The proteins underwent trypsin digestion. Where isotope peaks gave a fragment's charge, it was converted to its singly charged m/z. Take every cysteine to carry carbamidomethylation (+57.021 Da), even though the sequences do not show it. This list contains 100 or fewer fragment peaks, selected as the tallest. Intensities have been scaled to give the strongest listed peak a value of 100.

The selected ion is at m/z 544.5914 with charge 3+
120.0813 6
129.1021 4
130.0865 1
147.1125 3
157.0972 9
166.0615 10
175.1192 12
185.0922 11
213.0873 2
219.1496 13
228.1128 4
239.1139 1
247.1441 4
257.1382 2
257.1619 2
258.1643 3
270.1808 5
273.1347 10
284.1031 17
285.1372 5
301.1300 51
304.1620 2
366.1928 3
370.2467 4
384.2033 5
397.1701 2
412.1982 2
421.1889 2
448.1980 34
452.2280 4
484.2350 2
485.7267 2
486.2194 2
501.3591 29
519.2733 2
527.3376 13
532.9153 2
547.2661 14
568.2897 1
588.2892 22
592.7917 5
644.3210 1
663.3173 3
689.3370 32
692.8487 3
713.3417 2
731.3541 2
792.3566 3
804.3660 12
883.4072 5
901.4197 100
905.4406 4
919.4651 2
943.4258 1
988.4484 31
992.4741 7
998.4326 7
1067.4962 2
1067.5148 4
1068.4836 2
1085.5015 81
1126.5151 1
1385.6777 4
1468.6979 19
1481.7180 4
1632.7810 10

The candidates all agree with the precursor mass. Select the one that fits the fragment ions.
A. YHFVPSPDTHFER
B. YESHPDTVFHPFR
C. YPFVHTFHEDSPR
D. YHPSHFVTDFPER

A
A count of matched b and y ions gives 16 for A, 2 for B, 4 for C and 5 for D.

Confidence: almost certain, 99%
Fragment assignments:
m/z 120.0813: immonium F
m/z 157.0972: int. PS-CO
m/z 175.1192: y1
m/z 185.0922: int. PS
m/z 213.0873: int. PD
m/z 219.1496: int. FV-CO
m/z 239.1139: int. TH
m/z 247.1441: int. FV
m/z 257.1382: int. HF-CO
m/z 273.1347: a2
m/z 285.1372: int. HF
m/z 301.1300: b2
m/z 304.1620: y2
m/z 384.2033: int. HFV
m/z 397.1701: int. PSPD
m/z 448.1980: b3
m/z 485.7267: y8-H2O++
m/z 486.2194: y8-NH3++
m/z 519.2733: a4
m/z 547.2661: b4
m/z 588.2892: y4
m/z 592.7917: y10++
m/z 644.3210: b5
m/z 689.3370: y5
m/z 713.3417: b6-H2O
m/z 731.3541: b6
m/z 804.3660: y6
m/z 883.4072: y7-H2O
m/z 901.4197: y7
m/z 943.4258: b8
m/z 988.4484: y8
m/z 1067.4962: y9-H2O
m/z 1068.4836: y9-NH3
m/z 1085.5015: y9
m/z 1468.6979: y12